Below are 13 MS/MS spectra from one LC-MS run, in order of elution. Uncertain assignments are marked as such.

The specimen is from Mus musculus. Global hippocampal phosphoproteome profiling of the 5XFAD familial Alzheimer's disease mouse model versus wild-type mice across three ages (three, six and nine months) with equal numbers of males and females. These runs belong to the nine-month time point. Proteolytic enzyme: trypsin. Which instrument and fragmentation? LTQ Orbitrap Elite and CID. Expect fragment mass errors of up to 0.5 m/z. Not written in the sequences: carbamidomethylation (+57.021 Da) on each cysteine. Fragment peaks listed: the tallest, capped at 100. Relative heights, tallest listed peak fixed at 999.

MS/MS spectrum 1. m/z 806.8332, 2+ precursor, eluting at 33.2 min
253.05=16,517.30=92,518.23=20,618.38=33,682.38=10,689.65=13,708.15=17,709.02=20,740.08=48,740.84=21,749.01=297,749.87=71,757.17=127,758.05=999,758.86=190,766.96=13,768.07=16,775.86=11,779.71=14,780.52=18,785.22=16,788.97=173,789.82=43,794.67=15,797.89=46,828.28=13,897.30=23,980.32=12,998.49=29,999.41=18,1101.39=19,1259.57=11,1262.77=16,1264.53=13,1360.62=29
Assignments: y5 517.30; y6 +T 618.38; y13 1360.62; b9-H3PO4 897.30; b10-H3PO4 998.49; precursor-H3PO4^2+ 758.05; precursor-H2O^2+ 797.89; y5 M+1 518.23; b10-H3PO4 M+1 999.41
Peptide call: HDTSASTQS(+79.97)TPASSR
Confidence: 0.80
Runners-up: HDTSASTQST(+79.97)PASSR [0.15]
The peaks do not settle the modification site.
Protein match: Spectrin beta chain, non-erythrocytic 1 (Sptbn1, Q62261)

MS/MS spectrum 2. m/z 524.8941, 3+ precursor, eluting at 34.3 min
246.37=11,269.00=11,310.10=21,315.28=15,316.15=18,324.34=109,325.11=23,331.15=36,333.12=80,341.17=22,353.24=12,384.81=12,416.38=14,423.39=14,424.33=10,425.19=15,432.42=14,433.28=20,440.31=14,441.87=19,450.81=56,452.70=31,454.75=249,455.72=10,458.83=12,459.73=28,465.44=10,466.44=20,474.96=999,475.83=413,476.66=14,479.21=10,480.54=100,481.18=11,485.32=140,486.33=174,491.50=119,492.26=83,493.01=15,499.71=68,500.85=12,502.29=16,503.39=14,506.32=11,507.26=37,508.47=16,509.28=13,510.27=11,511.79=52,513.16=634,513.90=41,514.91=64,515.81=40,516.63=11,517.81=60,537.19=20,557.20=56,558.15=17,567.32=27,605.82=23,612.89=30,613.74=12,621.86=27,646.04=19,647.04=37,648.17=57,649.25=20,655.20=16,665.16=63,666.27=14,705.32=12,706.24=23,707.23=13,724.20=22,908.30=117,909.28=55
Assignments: y3 +PSK 331.15; y6 +S(+79.97)PE 724.20; y8 +PS 908.30; y8^2+ 454.75; y10^2+ +PQ 567.32; b6^2+ 333.12; y6-H2O 706.24; b6-NH3 648.17; b6-H2O^2+ 324.34; b9-H3PO4^2+ 459.73; b6-NH3 M+1 649.25; y6-H2O M+1 707.23; y8 M+1 909.28
Peptide call: QSHSPQPSS(+79.97)PEPSK
Confidence: 0.95
Runners-up: n/a
Share of listed intensity explained: 18%
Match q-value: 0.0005
Protein match: Junctophilin-1 (Jph1, Q9ET80)
Order not shown by the fragments: Q1-S4, P5-Q6, P7-S8, S9-E11, P12-K14

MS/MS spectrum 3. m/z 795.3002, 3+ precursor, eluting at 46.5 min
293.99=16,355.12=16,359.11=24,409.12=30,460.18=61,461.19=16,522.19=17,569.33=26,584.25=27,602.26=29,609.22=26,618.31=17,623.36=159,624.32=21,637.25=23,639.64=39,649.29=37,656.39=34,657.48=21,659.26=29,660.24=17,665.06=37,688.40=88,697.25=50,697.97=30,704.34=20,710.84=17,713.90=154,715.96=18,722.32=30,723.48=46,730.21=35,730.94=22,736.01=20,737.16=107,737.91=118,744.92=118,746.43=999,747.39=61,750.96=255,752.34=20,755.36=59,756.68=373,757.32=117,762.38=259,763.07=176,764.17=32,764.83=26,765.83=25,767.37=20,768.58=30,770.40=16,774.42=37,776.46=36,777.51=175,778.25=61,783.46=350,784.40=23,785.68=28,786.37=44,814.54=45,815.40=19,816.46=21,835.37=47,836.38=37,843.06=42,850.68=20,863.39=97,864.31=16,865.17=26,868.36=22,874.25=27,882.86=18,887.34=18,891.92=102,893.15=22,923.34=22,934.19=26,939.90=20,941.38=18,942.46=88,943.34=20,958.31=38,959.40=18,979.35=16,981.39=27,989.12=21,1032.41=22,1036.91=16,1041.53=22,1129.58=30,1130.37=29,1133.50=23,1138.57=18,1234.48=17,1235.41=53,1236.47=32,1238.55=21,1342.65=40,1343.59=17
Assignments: y3 +DM(+15.99)K 409.12; y5 +DL 637.25; y8 +DTQ 981.39; y10^2+ +PS(+79.97) 623.36; y11^2+ +T(+79.97) 713.90; y14^2+ +PTT 863.39; y15^2+ +G 891.92; y16^2+ +T 942.46; b5 602.26; b6 +G 659.26; b9 +PTT 958.31; b5-H2O 584.25; b10-H3PO4 1041.53; b11-H3PO4 1138.57; b13-H2O^2+ 750.96; precursor-H3PO4^3+ 763.07; b9 M+1 959.40
Peptide call: EENQTGPTTT(+79.97)PS(+79.97)DTQDLDM(+15.99)K
Confidence: 0.95
Runners-up: n/a
Share of listed intensity explained: 21%
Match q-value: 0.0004
Protein match: Paralemmin-1 (Palm, Q9Z0P4)
Order not shown by the fragments: E1-Q4, P7-T9, P11-S12, D13-Q15, D16-L17, D18-K20

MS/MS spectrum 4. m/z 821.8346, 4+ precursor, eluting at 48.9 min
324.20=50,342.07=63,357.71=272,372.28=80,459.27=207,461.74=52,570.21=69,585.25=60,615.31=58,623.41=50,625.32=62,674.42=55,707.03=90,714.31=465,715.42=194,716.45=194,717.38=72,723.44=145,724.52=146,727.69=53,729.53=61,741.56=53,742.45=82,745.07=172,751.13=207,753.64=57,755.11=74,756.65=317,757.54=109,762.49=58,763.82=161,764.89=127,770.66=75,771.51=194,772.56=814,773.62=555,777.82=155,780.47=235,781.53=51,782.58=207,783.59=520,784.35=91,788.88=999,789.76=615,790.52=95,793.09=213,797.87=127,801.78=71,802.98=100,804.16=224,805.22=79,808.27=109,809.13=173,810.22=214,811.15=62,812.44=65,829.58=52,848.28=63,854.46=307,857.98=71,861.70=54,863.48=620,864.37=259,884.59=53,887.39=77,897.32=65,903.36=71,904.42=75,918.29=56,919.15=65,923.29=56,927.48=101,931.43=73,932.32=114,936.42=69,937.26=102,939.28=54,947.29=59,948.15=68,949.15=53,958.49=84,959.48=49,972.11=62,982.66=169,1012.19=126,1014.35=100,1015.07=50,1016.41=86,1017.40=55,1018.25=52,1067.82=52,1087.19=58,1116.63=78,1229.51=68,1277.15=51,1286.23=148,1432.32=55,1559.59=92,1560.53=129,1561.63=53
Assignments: y3 +PQK 372.28; y4 +S 459.27; y7 +PSA 714.31; y7^2+ 357.71; y9 +ED 958.49; y16^2+ 863.48; y17^2+ +Q 927.48; b3 +ELV 342.07; b6 +GDT 615.31; b9 +GSQ 887.39; b10 +E 1016.41; b15 1559.59; b15^2+ 780.47; b24^2+ 1286.23; y8-NH3 812.44; y16-H2O^2+ 854.46; b3-H2O 324.20; b30-H2O^2+ 1560.53; y14^2+ or b15-H2O^2+ 771.51; y7 M+1 715.42; y9 M+1 959.48; b10 M+1 1017.40
Peptide call: ELVGDTGSQEGDNEQPSGS(+79.97)ETEEDPSASPQK
Confidence: 0.45
Runners-up: ELVGDTGSQEGDNEQPSGSET(+79.97)EEDPSASPQK [0.20]; ELVGDTGSQEGDNEQPS(+79.97)GSETEEDPSASPQK [0.20]
The peaks do not settle the modification site.
Protein match: Small integral membrane protein 13 (Smim13, E9Q942)

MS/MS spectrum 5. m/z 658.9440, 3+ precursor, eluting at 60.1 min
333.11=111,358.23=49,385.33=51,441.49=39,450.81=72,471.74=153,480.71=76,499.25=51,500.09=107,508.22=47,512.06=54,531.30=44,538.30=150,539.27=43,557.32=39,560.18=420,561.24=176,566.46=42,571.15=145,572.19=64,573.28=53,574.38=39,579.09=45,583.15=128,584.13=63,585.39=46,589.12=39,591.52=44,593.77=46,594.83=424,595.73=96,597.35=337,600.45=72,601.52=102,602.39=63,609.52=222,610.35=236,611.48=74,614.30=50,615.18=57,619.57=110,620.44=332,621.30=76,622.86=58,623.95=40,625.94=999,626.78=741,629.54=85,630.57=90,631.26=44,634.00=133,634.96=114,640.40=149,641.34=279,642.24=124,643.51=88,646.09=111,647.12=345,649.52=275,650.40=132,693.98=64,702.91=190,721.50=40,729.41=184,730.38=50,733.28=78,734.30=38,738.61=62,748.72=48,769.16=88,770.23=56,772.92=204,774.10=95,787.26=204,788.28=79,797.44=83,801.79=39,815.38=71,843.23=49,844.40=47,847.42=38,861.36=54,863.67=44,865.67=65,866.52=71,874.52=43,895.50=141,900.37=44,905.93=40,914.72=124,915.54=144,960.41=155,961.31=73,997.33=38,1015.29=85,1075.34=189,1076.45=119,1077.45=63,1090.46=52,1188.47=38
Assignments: y3 +GEK 333.11; y4 +S(+79.97) 500.09; y5 +A 571.15; y7 +ES 787.26; y8 +L 900.37; y9 +D 1015.29; y9^2+ 508.22; y11^2+ +SV 601.52; b6 614.30; b8 +CS 861.36; b9 +V 960.41; b10 +D 1075.34; b10^2+ 538.30; b11 +L 1188.47; b11^2+ 594.83; b13^2+ +ES 702.91; b17^2+ 914.72; y6-H3PO4 560.18; y7-H2O 769.16; b9-H2O^2+ 471.74; b14-H2O^2+ 729.41; b15-H3PO4^2+ 772.92; precursor-H3PO4^3+ 625.94; y6-H3PO4 M+1 561.24; y5 M+1 572.19; y7 M+1 788.28; b9 M+1 961.31; b10 M+1 1076.45
Peptide call: LPMGSQCSVDLESAS(+79.97)GEK
Confidence: 0.95
Runners-up: n/a
Share of listed intensity explained: 40%
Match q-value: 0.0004
Protein match: Tenascin (Tnc, Q80YX1)
Order not shown by the fragments: L1-Q6, E12-S13, G16-E17

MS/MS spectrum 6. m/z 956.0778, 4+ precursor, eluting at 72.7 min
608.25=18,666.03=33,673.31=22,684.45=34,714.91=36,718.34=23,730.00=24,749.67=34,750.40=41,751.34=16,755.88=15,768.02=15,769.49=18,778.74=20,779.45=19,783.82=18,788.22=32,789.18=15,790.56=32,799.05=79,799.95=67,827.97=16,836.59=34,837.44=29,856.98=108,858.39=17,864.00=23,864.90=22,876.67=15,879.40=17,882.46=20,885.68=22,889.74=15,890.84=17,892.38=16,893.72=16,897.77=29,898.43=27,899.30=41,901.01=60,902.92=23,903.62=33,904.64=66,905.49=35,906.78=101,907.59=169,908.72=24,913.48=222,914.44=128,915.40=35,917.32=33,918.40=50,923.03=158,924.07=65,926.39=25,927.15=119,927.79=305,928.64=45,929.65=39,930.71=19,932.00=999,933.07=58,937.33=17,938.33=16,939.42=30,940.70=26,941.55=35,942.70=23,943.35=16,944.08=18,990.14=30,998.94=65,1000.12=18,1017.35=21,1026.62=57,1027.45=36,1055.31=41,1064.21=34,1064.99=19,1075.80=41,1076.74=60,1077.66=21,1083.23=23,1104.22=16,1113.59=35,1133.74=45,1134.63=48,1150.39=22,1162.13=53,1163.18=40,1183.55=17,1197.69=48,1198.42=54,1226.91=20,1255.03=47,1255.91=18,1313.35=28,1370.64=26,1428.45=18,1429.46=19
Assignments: y5 673.31; y6 +D 788.22; y8 +S(+79.97)Q 1083.23; y9 +D 1198.42; y10 +D 1313.35; b15^2+ 856.98; b16^2+ +L 913.48; precursor-H3PO4^4+ 932.00; y6 M+1 789.18
Peptide call: FSEM(+15.99)MDHMGGDEDVDLPEVDGADDDS(+79.97)QDS(+79.97)DDEK
Confidence: 0.35
Runners-up: FSEMM(+15.99)DHMGGDEDVDLPEVDGADDDS(+79.97)QDS(+79.97)DDEK [0.35]; FSEMMDHM(+15.99)GGDEDVDLPEVDGADDDS(+79.97)QDS(+79.97)DDEK [0.30]
The peaks do not settle the modification site.
Protein match: Prostaglandin E synthase 3 (Ptges3, Q9R0Q7)

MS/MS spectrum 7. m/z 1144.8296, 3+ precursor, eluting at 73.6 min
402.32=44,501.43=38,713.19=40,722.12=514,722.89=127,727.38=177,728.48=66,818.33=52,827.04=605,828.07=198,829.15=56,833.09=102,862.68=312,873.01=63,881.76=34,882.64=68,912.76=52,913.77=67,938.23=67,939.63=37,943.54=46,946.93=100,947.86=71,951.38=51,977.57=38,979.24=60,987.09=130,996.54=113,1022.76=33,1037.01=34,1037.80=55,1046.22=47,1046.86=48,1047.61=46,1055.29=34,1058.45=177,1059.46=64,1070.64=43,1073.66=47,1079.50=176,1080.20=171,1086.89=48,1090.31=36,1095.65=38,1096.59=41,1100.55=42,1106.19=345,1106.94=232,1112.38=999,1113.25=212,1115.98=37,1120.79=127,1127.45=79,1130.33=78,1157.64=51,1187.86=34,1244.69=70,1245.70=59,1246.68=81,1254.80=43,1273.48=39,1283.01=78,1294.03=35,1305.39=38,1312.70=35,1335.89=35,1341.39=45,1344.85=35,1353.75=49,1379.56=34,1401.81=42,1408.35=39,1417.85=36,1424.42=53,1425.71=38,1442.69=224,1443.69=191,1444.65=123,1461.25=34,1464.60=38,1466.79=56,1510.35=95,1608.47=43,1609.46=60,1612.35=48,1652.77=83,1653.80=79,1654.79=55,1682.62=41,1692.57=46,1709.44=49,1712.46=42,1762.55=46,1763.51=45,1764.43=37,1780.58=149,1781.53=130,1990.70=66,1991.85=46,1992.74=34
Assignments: y3 +LNR 402.32; y6 +PEV 727.38; y8 +DT 943.54; y9 +D 1058.45; y10 +V 1157.64; y11 +S 1244.69; y13 +PT 1442.69; y15 +PL 1652.77; y15^2+ 827.04; y16^2+ +A 862.68; y18^2+ +ET 977.57; b12 1408.35; b14 +AE 1608.47; b16 +TA 1780.58; b18 +PL 1990.70; b22^2+ 1187.86; b9-H2O 938.23; b16-H3PO4 1682.62; b16-H2O 1762.55; b18-H3PO4^2+ 946.93; b18-H2O^2+ 987.09; b27-H3PO4^2+ 1417.85; precursor-H3PO4^3+ 1112.38; y6 M+1 728.48; y9 M+1 1059.46; y13 M+1 1443.69; y15 M+1 1653.80; b16 M+1 1781.53; b18 M+1 1991.85
Peptide call: LDGET(+79.97)ASDSES(+79.97)RAETAPLPTSVDDTPEVLNR
Confidence: 0.20
Runners-up: LDGET(+79.97)ASDS(+79.97)ESRAETAPLPTSVDDTPEVLNR [0.20]; LDGETAS(+79.97)DSES(+79.97)RAETAPLPTSVDDTPEVLNR [0.20]; LDGETAS(+79.97)DS(+79.97)ESRAETAPLPTSVDDTPEVLNR [0.15]
The peaks do not settle the modification site.

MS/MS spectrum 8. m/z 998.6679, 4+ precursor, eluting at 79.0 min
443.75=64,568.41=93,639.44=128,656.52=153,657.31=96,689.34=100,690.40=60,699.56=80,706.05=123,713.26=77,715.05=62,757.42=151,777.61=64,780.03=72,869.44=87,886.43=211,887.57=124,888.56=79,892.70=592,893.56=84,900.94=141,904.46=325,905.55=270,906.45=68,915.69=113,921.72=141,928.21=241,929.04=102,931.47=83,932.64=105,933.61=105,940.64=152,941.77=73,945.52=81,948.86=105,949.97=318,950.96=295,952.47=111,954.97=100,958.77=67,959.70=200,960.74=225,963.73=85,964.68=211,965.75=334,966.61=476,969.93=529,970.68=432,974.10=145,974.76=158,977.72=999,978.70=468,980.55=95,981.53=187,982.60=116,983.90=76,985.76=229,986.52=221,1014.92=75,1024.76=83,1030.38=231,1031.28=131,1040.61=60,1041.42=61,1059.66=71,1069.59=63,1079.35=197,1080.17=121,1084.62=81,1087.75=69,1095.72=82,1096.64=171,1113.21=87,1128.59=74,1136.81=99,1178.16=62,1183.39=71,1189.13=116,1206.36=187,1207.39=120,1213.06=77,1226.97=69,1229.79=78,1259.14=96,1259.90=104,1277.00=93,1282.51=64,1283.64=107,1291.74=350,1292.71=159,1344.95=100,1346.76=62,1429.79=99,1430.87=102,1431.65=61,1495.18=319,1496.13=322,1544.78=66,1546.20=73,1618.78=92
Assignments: y6 656.52; y7 +T 757.42; y8 +M(+15.99) 904.46; b12^2+ 713.26; b23^2+ 1344.95; b25^2+ +GN 1430.87; b26^2+ +E 1495.18; b27^2+ +V 1544.78; y6-NH3 639.44; y8-H2O 886.43; y24-H3PO4^2+ 1291.74; b17-H2O^2+ or y18-H3PO4^2+ 969.93; y8-H2O M+1 887.57
Peptide call: IDEPNTPYHNMIGDDEDAYS(+79.97)DSEGNEVM(+15.99)TPDILAK
Confidence: 0.25
Runners-up: IDEPNTPYHNMIGDDEDAYSDS(+79.97)EGNEVM(+15.99)TPDILAK [0.25]; IDEPNTPYHNMIGDDEDAY(+79.97)SDSEGNEVM(+15.99)TPDILAK [0.20]; IDEPNT(+79.97)PYHNMIGDDEDAYSDSEGNEVM(+15.99)TPDILAK [0.10]
The peaks do not settle the modification site.

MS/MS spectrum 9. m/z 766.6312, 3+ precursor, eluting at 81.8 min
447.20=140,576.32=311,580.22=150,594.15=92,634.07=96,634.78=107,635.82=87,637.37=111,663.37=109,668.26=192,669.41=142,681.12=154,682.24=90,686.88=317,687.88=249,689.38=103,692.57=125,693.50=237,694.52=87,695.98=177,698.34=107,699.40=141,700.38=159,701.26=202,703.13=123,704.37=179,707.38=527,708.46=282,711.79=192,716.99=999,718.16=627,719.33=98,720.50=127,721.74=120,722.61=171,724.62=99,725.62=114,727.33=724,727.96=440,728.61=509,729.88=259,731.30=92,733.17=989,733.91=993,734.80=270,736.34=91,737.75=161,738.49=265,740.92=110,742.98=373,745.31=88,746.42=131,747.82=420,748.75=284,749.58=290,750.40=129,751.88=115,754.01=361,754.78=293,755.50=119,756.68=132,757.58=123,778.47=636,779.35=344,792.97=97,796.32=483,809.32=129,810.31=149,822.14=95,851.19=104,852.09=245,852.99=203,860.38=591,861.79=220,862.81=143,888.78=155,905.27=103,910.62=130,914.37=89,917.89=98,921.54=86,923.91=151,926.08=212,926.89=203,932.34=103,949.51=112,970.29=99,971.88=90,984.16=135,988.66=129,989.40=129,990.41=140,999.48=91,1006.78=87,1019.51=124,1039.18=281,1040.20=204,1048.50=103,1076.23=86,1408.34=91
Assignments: y4 447.20; y5 +E 576.32; y6 +M 707.38; y7 +A 778.47; y14^2+ 809.32; b5 594.15; b12^2+ 704.37; b14^2+ +LA 796.32; b15^2+ +M 861.79; b17^2+ +EW 1019.51; y6-H2O 689.38; y16-H3PO4^2+ 860.38; b13-H3PO4^2+ 711.79; precursor-H3PO4^3+ 733.91; y6 M+1 708.46; y7 M+1 779.35
Peptide call: S(+79.97)PESLSS(+79.97)PAM(+15.99)EDLAMEWGGK
Confidence: 0.75
Runners-up: SPES(+79.97)LSS(+79.97)PAM(+15.99)EDLAMEWGGK [0.15]
The peaks do not settle the modification site.
Protein match: Microtubule-associated protein 1A (Map1a, Q9QYR6)

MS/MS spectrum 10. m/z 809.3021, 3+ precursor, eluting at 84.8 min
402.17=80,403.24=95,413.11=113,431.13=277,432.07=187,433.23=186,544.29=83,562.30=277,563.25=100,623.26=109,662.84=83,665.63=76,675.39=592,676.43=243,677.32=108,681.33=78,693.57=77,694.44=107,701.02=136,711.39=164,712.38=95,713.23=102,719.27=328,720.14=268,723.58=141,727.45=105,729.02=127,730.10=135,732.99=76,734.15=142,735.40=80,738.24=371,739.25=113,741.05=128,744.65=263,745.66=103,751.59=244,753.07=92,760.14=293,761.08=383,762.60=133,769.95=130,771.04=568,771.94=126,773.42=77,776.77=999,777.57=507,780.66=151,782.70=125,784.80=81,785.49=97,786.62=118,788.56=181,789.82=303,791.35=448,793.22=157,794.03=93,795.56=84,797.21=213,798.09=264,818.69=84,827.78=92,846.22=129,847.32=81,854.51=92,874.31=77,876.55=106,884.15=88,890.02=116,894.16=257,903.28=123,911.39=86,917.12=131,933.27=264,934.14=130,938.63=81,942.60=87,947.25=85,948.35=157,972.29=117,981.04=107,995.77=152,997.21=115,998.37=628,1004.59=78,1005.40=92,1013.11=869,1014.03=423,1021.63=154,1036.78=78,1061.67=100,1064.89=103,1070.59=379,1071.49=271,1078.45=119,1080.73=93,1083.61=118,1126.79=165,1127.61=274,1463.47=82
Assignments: y4 562.30; y5 +L 675.39; y17^2+ 1070.59; b3 +(+42.01)-MLD 402.17; b14^2+ 876.55; b13-H3PO4^2+ 771.04; b16-H3PO4^2+ 948.35; y6 or y13-H3PO4^2+ 788.56; y16^2+ or b17-H3PO4^2+ 1013.11; y18^2+ or b18^2+ 1126.79; precursor-H3PO4^3+ 776.77; y4 M+1 563.25; y5 M+1 676.43
Peptide call: (+42.01)-MLDPS(+79.97)SSEEES(+79.97)DEILEEER
Confidence: 0.30
Runners-up: (+42.01)-MLDPSS(+79.97)SEEES(+79.97)DEILEEER [0.25]; (+42.01)-MLDPS(+79.97)S(+79.97)SEEESDEILEEER [0.15]; (+42.01)-MLDPS(+79.97)SS(+79.97)EEESDEILEEER [0.10]
The peaks do not settle the modification site.

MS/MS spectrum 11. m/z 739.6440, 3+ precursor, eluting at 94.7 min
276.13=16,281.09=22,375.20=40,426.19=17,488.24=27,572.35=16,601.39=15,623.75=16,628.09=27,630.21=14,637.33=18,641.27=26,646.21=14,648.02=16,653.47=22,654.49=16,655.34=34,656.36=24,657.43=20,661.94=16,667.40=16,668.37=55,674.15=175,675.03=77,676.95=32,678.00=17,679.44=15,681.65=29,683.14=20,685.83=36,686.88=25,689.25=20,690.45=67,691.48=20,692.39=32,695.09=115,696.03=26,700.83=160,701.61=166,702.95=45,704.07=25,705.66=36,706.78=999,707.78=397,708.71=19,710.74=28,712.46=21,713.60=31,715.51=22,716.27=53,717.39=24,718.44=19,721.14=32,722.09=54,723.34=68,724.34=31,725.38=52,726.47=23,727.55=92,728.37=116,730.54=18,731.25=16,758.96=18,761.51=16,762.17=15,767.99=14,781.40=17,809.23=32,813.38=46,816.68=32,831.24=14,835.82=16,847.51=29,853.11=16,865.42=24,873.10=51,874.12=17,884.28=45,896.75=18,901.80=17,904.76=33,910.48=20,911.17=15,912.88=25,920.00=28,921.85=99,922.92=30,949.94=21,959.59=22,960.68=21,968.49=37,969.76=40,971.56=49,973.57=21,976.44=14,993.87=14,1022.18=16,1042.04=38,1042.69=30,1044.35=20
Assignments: y3 +VTR 375.20; y4 +L 488.24; y6 +DL 716.27; b16^2+ 921.85; precursor-H3PO4^3+ 706.78; y6 M+1 717.39
Peptide call: (-17.03)-QSLNS(+79.97)PS(+79.97)PGETEMDLLVTR
Confidence: 0.75
Runners-up: (-17.03)-QSLNS(+79.97)PSPGET(+79.97)EMDLLVTR [0.15]
The peaks do not settle the modification site.

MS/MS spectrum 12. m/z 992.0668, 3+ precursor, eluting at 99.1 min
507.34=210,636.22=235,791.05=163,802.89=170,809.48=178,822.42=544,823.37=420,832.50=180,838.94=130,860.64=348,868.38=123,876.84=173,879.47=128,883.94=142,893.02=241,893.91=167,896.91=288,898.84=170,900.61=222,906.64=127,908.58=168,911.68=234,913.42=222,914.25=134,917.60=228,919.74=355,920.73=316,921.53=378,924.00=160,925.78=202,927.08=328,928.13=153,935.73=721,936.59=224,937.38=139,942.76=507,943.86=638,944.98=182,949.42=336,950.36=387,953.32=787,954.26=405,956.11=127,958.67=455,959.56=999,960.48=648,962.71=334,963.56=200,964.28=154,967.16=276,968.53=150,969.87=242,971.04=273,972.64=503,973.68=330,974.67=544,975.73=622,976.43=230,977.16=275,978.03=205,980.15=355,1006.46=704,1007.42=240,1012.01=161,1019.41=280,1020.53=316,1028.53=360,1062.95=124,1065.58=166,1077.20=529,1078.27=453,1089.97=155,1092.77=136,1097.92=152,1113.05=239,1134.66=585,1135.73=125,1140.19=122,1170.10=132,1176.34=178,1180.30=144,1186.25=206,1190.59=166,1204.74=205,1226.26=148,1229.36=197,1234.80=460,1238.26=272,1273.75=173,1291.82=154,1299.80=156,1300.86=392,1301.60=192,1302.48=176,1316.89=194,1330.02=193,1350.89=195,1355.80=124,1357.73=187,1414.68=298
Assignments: y4 507.34; y5 +E 636.22; y7 +DA 822.42; y9 +AL 1006.46; y11 +LA 1190.59; b16^2+ 893.02; b17^2+ +L 949.42; b19^2+ +AA 1020.53; b20^2+ +L 1077.20; b21^2+ +D 1134.66; b22^2+ +A 1170.10; b23^2+ +E 1234.80; b25^2+ +MT 1350.89; b26^2+ +Q 1414.68; b17-H3PO4^2+ 900.61; b25-H3PO4^2+ 1301.60; y8 or b18-H3PO4^2+ 935.73; precursor-H3PO4^3+ 959.56; y9 M+1 1007.42
Peptide call: SEPSS(+79.97)PDHGSS(+79.97)AIEQDLAALDAEMTQK
Confidence: 0.35
Runners-up: SEPSS(+79.97)PDHGS(+79.97)SAIEQDLAALDAEMTQK [0.15]; SEPS(+79.97)SPDHGSS(+79.97)AIEQDLAALDAEMTQK [0.10]; SEPS(+79.97)S(+79.97)PDHGSSAIEQDLAALDAEMTQK [0.05]
The peaks do not settle the modification site.

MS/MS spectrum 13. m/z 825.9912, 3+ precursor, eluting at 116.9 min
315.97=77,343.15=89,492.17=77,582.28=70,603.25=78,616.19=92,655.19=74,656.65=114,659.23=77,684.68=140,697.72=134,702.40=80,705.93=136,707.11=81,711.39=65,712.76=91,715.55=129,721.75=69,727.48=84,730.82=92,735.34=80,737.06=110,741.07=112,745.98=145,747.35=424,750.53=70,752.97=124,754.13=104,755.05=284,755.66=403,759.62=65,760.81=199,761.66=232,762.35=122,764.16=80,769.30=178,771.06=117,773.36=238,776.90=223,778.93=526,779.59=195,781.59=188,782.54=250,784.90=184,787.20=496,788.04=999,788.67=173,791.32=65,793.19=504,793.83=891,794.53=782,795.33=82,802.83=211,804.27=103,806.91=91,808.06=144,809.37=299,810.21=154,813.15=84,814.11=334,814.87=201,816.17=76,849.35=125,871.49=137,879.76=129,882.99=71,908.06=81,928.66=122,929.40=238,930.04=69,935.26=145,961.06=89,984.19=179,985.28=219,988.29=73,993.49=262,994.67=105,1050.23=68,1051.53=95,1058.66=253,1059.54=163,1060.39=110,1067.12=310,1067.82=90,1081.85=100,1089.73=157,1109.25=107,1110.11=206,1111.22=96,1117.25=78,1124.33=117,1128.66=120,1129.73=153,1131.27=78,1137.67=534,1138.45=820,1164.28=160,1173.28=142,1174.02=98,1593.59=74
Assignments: y14^2+ 794.53; y16^2+ +T(+79.97)S 928.66; y18^2+ +ME 1058.66; y19^2+ +T 1109.25; y20^2+ +G 1137.67; y21^2+ +A 1173.28; y21^3+ 782.54; b5 492.17; b14^2+ 745.98; b15^2+ +A 781.59; b18^2+ +EQR 988.29; b20^2+ +TS 1081.85; y6-NH3 769.30; b4-H2O 343.15; b6-H2O 603.25; b8-H3PO4 791.32; b10-H3PO4 1051.53; b10-H2O 1131.27; precursor-H3PO4^3+ 793.83
Peptide call: MAGTMET(+79.97)SEMVNGAAEQRTSS(+79.97)K
Confidence: 0.45
Runners-up: MAGTMET(+79.97)SEMVNGAAEQRTS(+79.97)SK [0.15]; MAGTMETSEMVNGAAEQRTS(+79.97)S(+79.97)K [0.10]; MAGTMET(+79.97)SEMVNGAAEQRT(+79.97)SSK [0.10]
The peaks do not settle the modification site.